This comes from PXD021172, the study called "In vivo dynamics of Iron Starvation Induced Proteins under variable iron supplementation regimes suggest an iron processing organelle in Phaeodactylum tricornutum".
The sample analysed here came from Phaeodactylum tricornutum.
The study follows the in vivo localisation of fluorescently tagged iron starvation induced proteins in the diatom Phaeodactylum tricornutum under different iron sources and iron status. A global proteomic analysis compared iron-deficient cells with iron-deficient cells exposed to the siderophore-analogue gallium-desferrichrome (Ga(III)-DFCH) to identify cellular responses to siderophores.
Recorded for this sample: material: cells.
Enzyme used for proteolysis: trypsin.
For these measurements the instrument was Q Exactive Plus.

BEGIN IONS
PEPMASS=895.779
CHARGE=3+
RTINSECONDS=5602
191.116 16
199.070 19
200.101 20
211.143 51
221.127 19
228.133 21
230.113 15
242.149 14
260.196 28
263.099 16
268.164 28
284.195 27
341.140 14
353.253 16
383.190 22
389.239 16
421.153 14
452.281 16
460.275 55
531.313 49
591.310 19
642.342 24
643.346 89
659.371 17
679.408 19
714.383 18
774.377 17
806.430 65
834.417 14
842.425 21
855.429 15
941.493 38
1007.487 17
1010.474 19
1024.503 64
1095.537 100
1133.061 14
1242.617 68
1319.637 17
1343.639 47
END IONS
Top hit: FDPLGLAQVGSEQTFAW[+31.9898]FQAAELK
Confidence: probable
Modifications: dioxidation on W17; Molecular formula: C124H181N29O38; Calculated monoisotopic mass: 2684.3122 Da; Bond coverage: 15 of 23; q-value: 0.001; Organism: Phaeodactylum tricornutum; Order not shown by the fragments: F1-D2, P3-L6, G10-Q13, L23-K24
Fragment annotation: 200.101 int(AQ) | 211.143 int(PL) | 228.133 int(QV) | 230.113 int(QT) | 242.149 int(GLA) | 260.196 y2 | 263.099 b2 | 268.164 int(PLG) | 284.195 int(LGL) | 383.190 int(DPLG) | 389.239 y3 | 460.275 y4 | 531.313 y5 | 642.342 y6-NH3 | 643.346 b6 | 659.371 y6 | 714.383 b7 | 806.430 y7 | 842.425 b8 | 941.493 b9 | 1007.487 y8-NH3 | 1024.503 y8 | 1095.537 y9 | 1242.617 y10 | 1343.639 y11